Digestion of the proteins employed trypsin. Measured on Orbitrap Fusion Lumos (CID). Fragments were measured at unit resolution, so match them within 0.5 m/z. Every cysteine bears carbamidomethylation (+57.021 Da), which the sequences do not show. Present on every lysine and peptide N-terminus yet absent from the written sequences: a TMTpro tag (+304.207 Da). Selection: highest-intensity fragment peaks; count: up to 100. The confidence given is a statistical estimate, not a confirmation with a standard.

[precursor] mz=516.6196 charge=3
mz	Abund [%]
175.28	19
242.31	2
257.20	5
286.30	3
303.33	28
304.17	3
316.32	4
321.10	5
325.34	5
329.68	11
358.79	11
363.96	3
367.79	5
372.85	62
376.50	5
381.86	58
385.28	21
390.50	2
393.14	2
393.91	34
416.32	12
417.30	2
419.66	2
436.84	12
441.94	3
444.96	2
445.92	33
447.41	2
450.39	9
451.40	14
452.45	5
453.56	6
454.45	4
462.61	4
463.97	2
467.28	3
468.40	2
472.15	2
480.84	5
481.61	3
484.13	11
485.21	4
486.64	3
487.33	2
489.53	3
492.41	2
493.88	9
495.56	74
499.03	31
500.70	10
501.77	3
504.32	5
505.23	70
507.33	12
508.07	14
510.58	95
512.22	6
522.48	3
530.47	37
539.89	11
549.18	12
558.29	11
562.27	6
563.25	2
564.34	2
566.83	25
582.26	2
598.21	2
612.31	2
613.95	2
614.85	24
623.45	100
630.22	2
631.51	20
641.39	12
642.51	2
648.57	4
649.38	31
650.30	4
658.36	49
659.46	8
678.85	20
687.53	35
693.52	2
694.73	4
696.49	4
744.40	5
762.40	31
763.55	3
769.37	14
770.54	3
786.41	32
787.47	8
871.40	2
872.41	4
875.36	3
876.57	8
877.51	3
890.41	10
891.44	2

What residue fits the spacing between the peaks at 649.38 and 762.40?
The gap is 113.02, which matches leucine or isoleucine (L/I), residue mass 113.08.

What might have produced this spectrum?
#1 AADSLQQNLQR (99%)

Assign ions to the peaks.
623.45 b9 2+, 372.85 b5-H2O 2+, 381.86 b5 2+, 658.36 y5, 530.47 y4, 687.53 b10 2+, 393.91 y6 2+, 445.92 b6 2+, 786.41 y6, 649.38 b4, 762.40 b5, 303.33 y2, 566.83 b8 2+, 631.51 b4-H2O, 175.28 y1, 769.37 y6-NH3, 436.84 b6-H2O 2+, 416.32 y3, 641.39 y5-NH3, 329.68 y5 2+, 890.41 b6, 493.88 y8 2+, 450.39 y7 2+, 659.46 y5 isotope, 787.47 y6 isotope, 562.27 b3, 650.30 b4 isotope, 763.55 b5 isotope, 770.54 y6-NH3 isotope, 447.41 b2, 417.30 y3 isotope, 563.25 b3 isotope, 642.51 y5-NH3 isotope, 891.44 b6 isotope

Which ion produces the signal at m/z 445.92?
The peak at m/z 445.92 is b6 2+: the first 6 residues (AADSLQ), charge 2+.